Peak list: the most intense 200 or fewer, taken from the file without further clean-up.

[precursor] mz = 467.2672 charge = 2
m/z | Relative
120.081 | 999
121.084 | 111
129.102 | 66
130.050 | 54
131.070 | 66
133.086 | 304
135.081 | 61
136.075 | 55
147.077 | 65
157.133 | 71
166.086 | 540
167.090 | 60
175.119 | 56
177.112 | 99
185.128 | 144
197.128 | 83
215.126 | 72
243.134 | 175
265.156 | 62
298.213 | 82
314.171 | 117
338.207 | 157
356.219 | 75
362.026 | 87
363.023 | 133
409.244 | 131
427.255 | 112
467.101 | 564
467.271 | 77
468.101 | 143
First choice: ELLALEVF
Assignment confidence: 99%
Modifications: none
Error: -2.2 ppm
Explained intensity: 60%
Species: Mus musculus
Precursor neutral mass: 932.520 Da
Order not shown by the fragments: E1-L2, L5-E6
Marked peaks: Imm-F (120.081); Imm-F isotope (121.084); LA-CO internal (157.133); y1 (166.086); y1 isotope (167.090); LA internal (185.128); b2 (243.134); y2 (265.156); LLA internal (298.213); ALE internal (314.171); b3-H2O (338.207); b3 (356.219); b4-H2O (409.244); b4 (427.255); prec++ (467.271)

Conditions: Source species: Mus musculus. Sample conditions: material: kidney mitochondrial membranes; genotype: wild type; health: healthy; time: age 4-5 weeks. Cleavage enzyme: trypsin. MS instrument: Q Exactive HF | fragmentation: HCD.